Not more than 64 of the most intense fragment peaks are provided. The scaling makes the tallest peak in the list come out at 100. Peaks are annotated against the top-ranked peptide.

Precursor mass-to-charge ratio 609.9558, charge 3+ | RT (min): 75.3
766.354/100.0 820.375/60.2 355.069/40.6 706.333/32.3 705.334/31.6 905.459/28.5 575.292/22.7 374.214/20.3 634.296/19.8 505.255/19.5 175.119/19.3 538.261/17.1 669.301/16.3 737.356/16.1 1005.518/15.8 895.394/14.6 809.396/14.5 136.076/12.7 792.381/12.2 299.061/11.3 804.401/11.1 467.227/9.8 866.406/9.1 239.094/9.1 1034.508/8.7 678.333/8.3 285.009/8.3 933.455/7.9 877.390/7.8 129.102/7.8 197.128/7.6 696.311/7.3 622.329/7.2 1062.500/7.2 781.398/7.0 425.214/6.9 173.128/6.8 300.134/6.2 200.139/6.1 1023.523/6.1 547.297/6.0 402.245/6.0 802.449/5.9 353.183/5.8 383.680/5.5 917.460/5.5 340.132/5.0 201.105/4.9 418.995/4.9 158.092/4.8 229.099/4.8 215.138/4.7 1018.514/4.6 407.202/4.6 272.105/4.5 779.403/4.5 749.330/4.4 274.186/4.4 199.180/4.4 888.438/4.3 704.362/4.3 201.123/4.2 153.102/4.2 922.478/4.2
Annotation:
| m/z | ion |
|---|---|
| 175.12 | y1 +R |
| 467.23 | y3 +YE |
| 538.26 | y4 +A |
| 669.30 | y5 +M |
| 766.35 | y6 +P |
| 383.68 | y6^2 |
| 895.39 | y7 +E |
| 407.20 | b3 +SRY |
| 575.29 | b5 +PA |
| 706.33 | b6 +M |
| 820.38 | b7 +N |
| 933.46 | b8 +I |
| 1062.50 | b9 +E |
| 158.09 | y1-17 |
| 749.33 | y6-17 |
| 877.39 | y7-18 |
| 547.30 | a5 |
| 678.33 | a6 |
| 792.38 | a7 |
| 905.46 | a8 |
| 1034.51 | a9 |
| 201.11 | int(PM-28) |
| 229.10 | int(PM) |
| 300.13 | int(PAM) |
| 136.08 | imm. Y |
Peptide matches: {"SRYPAMNIEPMAYER": 0.99}
Modifications: none
Monoisotopic mass: 1826.8444 Da
Explained intensity: 53%
Bonds covered: 10 of 14
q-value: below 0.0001
Protein match: NDUFB6 (MEDL_17043, A0A8S3R5L2)
Position in protein: 32-46

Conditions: This sample is of Mytilus edulis origin. Protease for the digest: trypsin. Spectrometer: Q Exactive.